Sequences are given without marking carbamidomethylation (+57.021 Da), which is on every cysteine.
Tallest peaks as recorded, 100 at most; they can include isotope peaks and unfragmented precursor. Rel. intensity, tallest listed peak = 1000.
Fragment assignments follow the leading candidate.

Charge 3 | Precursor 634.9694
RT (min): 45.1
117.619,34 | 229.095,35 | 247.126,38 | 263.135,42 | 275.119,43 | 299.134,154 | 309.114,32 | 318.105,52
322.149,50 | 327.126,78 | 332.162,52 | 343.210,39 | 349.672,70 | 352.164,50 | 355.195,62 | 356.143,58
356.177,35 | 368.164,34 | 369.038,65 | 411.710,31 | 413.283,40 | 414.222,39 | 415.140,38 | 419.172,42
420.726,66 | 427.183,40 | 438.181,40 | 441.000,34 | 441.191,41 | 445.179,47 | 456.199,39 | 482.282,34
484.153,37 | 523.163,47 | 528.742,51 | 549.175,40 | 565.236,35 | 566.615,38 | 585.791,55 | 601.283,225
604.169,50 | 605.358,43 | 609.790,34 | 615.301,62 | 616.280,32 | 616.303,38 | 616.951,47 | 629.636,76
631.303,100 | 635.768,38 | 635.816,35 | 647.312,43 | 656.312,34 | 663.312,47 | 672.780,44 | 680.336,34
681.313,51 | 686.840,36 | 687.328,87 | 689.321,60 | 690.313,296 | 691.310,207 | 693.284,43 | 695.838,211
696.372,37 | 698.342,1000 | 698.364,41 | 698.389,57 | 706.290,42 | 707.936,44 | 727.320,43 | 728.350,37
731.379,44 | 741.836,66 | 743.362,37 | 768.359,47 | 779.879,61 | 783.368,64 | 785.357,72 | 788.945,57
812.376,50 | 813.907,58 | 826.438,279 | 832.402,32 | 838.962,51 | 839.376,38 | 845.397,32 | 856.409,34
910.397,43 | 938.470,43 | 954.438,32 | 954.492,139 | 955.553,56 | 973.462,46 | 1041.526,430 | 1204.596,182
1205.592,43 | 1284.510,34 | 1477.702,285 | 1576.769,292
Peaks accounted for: a2 299.134, y3 343.210, y6++ 349.672, int KPE 355.195, int PEE 356.143, int PEEA 427.183, int WYSQ 565.236, y6-H2O 680.336, y11-H2O++ 686.840, y11-NH3++ 687.328, y11++ 695.838, y6 698.342, y13-H2O++ 779.879, y7 826.438, y8 954.492, y9 1041.526, y10 1204.596, y10 iso1 1205.592, y12 1477.702, y13 1576.769
Putative peptide: YYVSWYSQKPEEAPR
Probability: 99%
Other candidates: nothing close
Modifications: none
Calculated monoisotopic mass: 1901.8948 Da
Precursor mass error: -4.4 ppm
Share of listed intensity explained: 46%
Cleavages seen: 9 of 14
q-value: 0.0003
From protein: Uncharacterized protein (A0A8C1GG33)
Position in protein: 41-55
Precursor neutral mass: 1901.886 Da

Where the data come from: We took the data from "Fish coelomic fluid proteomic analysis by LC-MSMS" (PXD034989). Enzyme: trypsin. Instrument of acquisition: timsTOF Pro.